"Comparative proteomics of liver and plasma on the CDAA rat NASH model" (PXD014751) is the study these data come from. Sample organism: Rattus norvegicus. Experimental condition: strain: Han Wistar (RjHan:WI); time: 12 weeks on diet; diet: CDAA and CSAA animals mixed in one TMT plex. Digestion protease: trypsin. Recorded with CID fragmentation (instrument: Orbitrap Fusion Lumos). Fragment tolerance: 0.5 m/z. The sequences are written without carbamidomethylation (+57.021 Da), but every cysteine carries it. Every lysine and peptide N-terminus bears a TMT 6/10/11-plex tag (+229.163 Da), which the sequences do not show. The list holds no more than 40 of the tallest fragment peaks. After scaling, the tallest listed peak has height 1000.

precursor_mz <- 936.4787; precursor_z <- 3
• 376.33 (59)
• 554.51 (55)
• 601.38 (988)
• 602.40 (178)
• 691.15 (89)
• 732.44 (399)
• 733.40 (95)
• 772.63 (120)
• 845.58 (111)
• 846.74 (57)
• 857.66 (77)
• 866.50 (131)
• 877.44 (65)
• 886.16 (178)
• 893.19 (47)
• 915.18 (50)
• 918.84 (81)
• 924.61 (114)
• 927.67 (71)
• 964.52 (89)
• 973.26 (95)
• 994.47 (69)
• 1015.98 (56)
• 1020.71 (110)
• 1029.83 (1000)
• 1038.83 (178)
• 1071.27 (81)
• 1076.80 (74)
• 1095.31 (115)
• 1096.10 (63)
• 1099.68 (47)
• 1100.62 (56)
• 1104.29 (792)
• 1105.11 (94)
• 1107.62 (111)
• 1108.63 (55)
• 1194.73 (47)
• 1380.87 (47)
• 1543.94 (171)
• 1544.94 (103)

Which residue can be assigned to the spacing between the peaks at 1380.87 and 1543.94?
The gap equals 163.07 and corresponds to tyrosine (Y), which has a residue mass of 163.06.

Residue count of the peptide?
Its length is 21 residues.

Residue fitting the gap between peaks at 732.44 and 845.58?
The distance between the peaks is 113.14, which fits the residue mass of leucine or isoleucine (L/I), 113.08.

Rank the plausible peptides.
EFNFVQLSDAYSTGSSLMPQK (prob. 0.99)

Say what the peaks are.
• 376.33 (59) [y1+]
• 554.51 (55) [b7++]
• 601.38 (988) [y3+]
• 602.40 (178) [y3+ isotope]
• 691.15 (89) [b10++]
• 732.44 (399) [y4+]
• 733.40 (95) [y4+ isotope]
• 772.63 (120) [b11++]
• 845.58 (111) [y5+]
• 846.74 (57) [y5+ isotope]
• 857.66 (77) [b13-H2O++]
• 866.50 (131) [b5+]
• 877.44 (65) [unassigned]
• 886.16 (178) [b14-H2O++]
• 893.19 (47) [unassigned]
• 915.18 (50) [unassigned]
• 918.84 (81) [unassigned]
• 924.61 (114) [unassigned]
• 927.67 (71) [unassigned]
• 964.52 (89) [unassigned]
• 973.26 (95) [b16-H2O++]
• 994.47 (69) [b6+]
• 1015.98 (56) [unassigned]
• 1020.71 (110) [unassigned]
• 1029.83 (1000) [b17-H2O++]
• 1038.83 (178) [b17++]
• 1071.27 (81) [unassigned]
• 1076.80 (74) [y8+]
• 1095.31 (115) [unassigned]
• 1096.10 (63) [unassigned]
• 1099.68 (47) [unassigned]
• 1100.62 (56) [unassigned]
• 1104.29 (792) [b18++]
• 1105.11 (94) [unassigned]
• 1107.62 (111) [b7+]
• 1108.63 (55) [b7+ isotope]
• 1194.73 (47) [b8+]
• 1380.87 (47) [b10+]
• 1543.94 (171) [b11+]
• 1544.94 (103) [b11+ isotope]

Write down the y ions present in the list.
y1, y3, y4, y5 and y8.